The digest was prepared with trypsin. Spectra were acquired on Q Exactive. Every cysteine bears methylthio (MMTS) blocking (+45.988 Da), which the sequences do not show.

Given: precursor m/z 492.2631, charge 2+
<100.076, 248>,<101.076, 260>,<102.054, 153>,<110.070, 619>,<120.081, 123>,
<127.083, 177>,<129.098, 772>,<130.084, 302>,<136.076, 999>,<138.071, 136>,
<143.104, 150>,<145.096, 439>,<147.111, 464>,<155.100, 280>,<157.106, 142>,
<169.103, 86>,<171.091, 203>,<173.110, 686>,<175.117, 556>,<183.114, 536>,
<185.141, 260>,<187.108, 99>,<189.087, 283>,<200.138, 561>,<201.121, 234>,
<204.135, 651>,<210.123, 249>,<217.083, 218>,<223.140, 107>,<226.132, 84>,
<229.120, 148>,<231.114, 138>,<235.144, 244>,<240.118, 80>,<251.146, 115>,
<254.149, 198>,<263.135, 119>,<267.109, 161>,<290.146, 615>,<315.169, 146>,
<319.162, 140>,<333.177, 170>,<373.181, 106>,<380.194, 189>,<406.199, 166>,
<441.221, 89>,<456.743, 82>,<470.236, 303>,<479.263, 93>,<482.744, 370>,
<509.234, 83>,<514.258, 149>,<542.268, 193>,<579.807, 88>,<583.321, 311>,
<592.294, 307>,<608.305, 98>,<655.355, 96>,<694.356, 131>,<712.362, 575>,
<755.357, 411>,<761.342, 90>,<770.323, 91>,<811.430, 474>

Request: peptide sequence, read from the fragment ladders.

Precursor m/z = 492.2631, charge = 2+, neutral mass = 982.512 Da.

y series from the C-terminal end, starting value H2O + H+ (19.018):
y1 147.111: +128.093 = K
y2 204.135: +57.024 = G
y3 333.177: +129.042 = E
y4 470.236: +137.059 = H
y5 583.321: +113.085 = L/I
y6 712.362: +129.041 = E
y7 811.430: +99.068 = V
Subtract the last y ion from the whole peptide (MH+): 172.09 = a gap that could be A + T

From these steps alone: <gap 172.09>VELHEGK. Each L may be isoleucine.

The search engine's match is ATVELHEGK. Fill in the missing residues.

172.09 Da is AT, whose residues add up to 172.085.
Whole peptide: calculated 982.508 Da, measured 982.512.

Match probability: 99%
Peak annotations: 102.054: immonium E, 110.070: immonium H, 130.084: y1-NH3, 145.096: a2, 147.111: y1, 187.108: y2-NH3, 204.135: y2, 254.149: b3-H2O, 315.169: y3-H2O, 333.177: y3, 380.194: internal ELH, 456.743: y8^2, 470.236: y4, 479.263: internal VELH, 509.234: internal ELHE, 583.321: y5, 694.356: y6-H2O, 712.362: y6, 811.430: y7